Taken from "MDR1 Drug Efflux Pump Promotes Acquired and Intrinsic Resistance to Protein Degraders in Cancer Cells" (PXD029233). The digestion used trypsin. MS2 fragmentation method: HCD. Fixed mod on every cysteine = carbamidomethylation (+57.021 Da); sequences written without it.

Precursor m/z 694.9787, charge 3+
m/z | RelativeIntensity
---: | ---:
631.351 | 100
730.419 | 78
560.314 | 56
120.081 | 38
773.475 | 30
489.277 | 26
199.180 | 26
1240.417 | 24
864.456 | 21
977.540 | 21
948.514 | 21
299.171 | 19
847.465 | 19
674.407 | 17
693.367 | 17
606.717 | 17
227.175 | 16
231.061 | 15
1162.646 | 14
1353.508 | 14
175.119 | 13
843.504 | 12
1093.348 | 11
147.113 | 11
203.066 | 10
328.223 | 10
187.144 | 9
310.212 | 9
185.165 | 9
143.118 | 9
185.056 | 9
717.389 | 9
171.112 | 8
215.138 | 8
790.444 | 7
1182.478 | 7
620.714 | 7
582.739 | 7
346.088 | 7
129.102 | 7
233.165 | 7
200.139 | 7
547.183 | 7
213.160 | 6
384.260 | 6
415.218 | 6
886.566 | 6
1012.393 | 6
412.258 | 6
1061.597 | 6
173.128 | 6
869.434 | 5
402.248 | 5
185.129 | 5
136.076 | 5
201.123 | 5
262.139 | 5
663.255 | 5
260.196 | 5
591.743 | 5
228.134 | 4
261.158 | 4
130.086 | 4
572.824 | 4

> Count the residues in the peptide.
Number of residues: 18.

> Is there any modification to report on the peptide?
Yes. Mods: oxidation on M8.

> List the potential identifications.
DDDSNFHM[+15.9949]DFIVAASNLR
P(correct): 0.99

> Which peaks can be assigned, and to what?
120.08: immonium F | 143.12: int. VA-CO | 171.11: int. VA | 175.12: y1 | 185.17: int. IV-CO | 200.14: int. NL-CO | 203.07: a2 | 213.16: int. IV | 228.13: int. NL | 231.06: b2 | 233.17: int. FI-CO | 261.16: int. FI | 346.09: b3 | 402.25: y3 | 489.28: y4 | 547.18: b9++ | 560.31: y5 | 620.71: b10++ | 631.35: y6 | 730.42: y7 | 843.50: y8 | 1093.35: b9 | 1240.42: b10 | 1353.51: b11
Looks chimeric with: LANILFTQELAR [z=2] - 185.13: b2 | 299.17: b3 | 412.26: b4 | 717.39: y6 | 864.46: y7 | 977.54: y8